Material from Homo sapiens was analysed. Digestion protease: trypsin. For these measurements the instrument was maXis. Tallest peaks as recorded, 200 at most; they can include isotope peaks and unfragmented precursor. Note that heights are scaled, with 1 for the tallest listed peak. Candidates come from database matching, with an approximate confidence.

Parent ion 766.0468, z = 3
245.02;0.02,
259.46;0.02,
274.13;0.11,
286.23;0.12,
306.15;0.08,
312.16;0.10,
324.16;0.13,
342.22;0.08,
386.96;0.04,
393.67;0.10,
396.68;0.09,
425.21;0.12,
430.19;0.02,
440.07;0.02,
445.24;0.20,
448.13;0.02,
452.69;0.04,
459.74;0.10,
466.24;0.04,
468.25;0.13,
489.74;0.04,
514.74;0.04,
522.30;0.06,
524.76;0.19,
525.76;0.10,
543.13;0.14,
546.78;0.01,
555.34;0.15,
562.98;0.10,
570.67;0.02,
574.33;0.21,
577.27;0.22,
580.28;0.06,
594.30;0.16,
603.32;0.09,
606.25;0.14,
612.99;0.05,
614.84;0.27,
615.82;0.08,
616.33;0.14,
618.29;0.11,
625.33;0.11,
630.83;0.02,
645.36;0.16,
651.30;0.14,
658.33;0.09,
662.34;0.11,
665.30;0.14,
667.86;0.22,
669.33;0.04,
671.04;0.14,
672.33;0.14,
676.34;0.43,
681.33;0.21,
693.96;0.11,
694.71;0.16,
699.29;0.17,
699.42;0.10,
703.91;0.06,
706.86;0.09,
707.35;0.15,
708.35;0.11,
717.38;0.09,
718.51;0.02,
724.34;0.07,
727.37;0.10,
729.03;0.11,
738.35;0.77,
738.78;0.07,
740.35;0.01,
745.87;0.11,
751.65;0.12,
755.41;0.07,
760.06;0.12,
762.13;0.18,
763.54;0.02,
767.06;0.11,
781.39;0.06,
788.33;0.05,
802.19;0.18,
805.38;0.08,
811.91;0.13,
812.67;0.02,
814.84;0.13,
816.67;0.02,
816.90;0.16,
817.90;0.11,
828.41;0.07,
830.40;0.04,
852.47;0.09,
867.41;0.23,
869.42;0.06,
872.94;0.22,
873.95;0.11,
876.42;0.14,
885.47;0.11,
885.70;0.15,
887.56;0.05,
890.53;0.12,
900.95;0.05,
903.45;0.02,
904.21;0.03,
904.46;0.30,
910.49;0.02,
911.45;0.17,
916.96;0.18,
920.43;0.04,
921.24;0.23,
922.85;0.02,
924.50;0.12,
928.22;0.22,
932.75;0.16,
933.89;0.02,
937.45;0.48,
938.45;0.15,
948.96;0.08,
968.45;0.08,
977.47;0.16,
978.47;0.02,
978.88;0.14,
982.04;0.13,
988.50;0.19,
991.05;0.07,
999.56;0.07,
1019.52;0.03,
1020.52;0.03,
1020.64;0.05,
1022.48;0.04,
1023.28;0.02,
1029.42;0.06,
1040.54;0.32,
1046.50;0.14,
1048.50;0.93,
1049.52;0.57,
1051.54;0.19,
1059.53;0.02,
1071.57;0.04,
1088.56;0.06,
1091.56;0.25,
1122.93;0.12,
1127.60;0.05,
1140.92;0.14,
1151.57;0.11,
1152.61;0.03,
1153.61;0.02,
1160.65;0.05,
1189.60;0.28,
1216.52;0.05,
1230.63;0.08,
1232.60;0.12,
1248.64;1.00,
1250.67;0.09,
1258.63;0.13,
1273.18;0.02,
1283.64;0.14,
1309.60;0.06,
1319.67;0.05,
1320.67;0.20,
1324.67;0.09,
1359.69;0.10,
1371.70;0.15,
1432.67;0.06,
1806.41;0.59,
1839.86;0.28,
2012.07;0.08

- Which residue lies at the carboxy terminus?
  R, arginine.

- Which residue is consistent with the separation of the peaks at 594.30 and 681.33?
  Delta = 87.03; match: serine (S) (residue mass 87.03).

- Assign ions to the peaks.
  y3 at 466.24; b9 2+ at 524.76; y4-NH3 at 577.27; y4 at 594.30; y11-H2O 2+ at 615.82; b5 at 676.34; y5 at 681.33; b13-H2O 2+ at 706.86; y6 at 738.35; b7 at 830.40; y16-H2O 2+ at 867.41; y16 2+ at 876.42; y8-NH3 at 920.43; y8 at 937.45; y8 isotope at 938.45; b8 at 977.47; b8 isotope at 978.47; b9 at 1048.50; y10 at 1151.57; y11-H2O at 1230.63; y11 at 1248.64; b11 at 1258.63; y12 at 1319.67; b12 at 1359.69

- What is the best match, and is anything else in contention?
  LHFFMPGFAPLTAQGSQQYR
Reliability: 99%

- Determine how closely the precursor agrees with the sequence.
  The expected m/z is 766.0492, making the error -3.2 ppm.

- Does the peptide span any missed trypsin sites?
  None were missed.

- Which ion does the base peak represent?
  m/z 1248.64 is y11: the last 11 residues (PLTAQGSQQYR), charge 1+.

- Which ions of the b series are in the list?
  b5, b7, b8, b9, b11 and b12.